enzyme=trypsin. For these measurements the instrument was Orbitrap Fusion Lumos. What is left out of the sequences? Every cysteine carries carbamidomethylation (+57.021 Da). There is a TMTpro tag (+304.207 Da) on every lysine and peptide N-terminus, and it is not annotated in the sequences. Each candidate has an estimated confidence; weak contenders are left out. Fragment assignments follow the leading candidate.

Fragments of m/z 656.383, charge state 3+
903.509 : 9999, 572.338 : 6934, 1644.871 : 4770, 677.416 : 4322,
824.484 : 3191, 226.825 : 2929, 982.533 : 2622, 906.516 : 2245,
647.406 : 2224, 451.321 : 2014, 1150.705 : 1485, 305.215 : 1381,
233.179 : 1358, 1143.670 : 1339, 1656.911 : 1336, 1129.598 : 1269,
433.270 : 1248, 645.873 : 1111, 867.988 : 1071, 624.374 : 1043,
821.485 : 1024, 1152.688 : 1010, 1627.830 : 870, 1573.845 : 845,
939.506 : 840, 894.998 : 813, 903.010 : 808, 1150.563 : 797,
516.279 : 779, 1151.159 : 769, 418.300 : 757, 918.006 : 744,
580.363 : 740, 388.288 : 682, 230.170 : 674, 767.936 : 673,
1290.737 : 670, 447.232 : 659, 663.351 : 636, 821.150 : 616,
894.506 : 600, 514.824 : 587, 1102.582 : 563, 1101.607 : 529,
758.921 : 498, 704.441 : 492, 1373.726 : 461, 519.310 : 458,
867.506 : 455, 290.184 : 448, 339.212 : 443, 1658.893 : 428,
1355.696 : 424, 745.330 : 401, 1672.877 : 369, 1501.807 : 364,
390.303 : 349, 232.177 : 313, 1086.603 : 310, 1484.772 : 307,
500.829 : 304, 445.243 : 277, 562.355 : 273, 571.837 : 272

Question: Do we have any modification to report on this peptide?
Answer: Negative.

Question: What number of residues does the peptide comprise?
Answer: 8 amino acid residues.

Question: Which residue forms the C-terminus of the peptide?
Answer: Lysine, symbol K.

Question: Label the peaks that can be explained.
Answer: 305.215: intact tag, 339.212: y(3)^2, 433.270: b(1), 451.321: y(1), 514.824: b(3)^2, 562.355: y(2)-H2O, 572.338: b(4)^2, 580.363: y(2), 645.873: b(5)^2, 677.416: y(3), 758.921: b(7)^2, 767.936: y(7)^2, 824.484: y(4), 939.506: y(5), 1102.582: y(6), 1143.670: b(4), 1290.737: b(5)

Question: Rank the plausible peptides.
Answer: QKYDFPEK
Posterior probability: 0.99

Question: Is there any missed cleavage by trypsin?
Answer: After K2; 1 in total.